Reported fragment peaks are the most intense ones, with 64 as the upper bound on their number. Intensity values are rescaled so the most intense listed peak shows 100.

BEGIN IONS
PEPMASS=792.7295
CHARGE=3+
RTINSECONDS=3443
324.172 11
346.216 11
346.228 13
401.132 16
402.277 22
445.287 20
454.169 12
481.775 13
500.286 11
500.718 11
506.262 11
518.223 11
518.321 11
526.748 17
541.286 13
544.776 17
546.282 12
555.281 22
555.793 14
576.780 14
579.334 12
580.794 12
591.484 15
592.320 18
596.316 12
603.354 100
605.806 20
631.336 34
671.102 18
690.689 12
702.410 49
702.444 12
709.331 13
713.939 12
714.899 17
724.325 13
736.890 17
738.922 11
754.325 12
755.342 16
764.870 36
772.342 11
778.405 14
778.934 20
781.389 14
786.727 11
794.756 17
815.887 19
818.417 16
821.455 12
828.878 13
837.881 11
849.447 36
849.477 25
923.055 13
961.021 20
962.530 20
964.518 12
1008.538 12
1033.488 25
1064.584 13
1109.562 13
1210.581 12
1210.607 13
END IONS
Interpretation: NLHNITGVLM(ox)TDSDFVSAVK(carb)R - 90%
Modified residues: oxidation on M10 and carbamylation on K20
Precursor mass error: -10.0 ppm
Explained intensity: 40%
Neutral mass: 2375.167 Da
Annotation:
m/z 346.216: y2+
m/z 445.287: y3+
m/z 481.775: b9++
m/z 546.282: b10-H2O++
m/z 555.281: b10++
m/z 592.320: b5+
m/z 603.354: y5+
m/z 605.806: b11++
m/z 702.410: y6+
m/z 755.342: b14-H2O++
m/z 786.727: prec-H2O+++
m/z 821.455: a8+
m/z 828.878: b15-H2O++
m/z 837.881: b15++
m/z 849.447: b8+
m/z 849.477: y7+
m/z 962.530: b9+
m/z 964.518: y8+
m/z 1109.562: b10+
m/z 1210.607: b11+

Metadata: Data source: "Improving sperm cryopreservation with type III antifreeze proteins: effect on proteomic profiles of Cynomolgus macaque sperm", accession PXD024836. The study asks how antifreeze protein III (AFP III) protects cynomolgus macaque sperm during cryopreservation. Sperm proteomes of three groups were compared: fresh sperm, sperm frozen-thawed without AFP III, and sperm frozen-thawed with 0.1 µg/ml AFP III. Conditions of this sample: organism: Macaca fascicularis; material: sperm. Peptides were generated by digestion with trypsin. Recorded on timsTOF Pro.